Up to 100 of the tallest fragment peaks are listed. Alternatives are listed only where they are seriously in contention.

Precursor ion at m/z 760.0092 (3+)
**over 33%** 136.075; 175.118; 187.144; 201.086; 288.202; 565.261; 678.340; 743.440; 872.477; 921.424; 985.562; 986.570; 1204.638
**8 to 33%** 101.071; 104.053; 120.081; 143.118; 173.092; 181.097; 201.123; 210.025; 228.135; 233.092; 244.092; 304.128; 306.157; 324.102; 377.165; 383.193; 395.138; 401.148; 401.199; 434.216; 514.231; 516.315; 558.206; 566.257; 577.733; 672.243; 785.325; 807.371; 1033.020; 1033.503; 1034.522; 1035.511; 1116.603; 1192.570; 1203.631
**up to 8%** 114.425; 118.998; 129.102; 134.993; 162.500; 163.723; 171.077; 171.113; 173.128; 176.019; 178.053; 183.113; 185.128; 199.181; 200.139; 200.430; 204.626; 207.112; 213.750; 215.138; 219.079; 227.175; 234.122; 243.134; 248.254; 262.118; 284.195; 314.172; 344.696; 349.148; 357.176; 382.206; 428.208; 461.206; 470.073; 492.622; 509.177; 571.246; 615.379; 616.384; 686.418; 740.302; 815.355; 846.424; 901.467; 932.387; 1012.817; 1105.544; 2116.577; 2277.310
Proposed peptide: YC(+57.02)AYNIGDQSAINELMQMR with an M+1 precursor (prob. 0.90)
Mods: carbamidomethylation on C2; Chemical formula: C95H149N27O32S3; Cleavages seen: 15 of 18; From protein: Signal recognition particle subunit SRP68 (SRP68, Q9UHB9); Protein positions: 246-264; Precursor neutral mass: 2277.006 Da (M+1 peak)
Ion assignments: imm Q 101.07; imm M 104.05; imm Y 136.08; y1 175.12; y2 306.16; b2 324.10; internal AYN 349.15; internal INE 357.18; b3 395.14; y3 434.22; internal C(+57.02)AYN 509.18; b4 558.21; y4 565.26; b5 672.24; y5 678.34; b6 785.33; y6 807.37; y7 921.42; y8 1034.52; y9 1105.54; y10 1192.57

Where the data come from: Organism(s): Homo sapiens. Sample details: material: UPS1 protein standard spike-in; dose: 300 fmol UPS1; method: Q Exactive shotgun LC-MS/MS. Peptides were produced with trypsin as the protease. Fragmentation by HCD.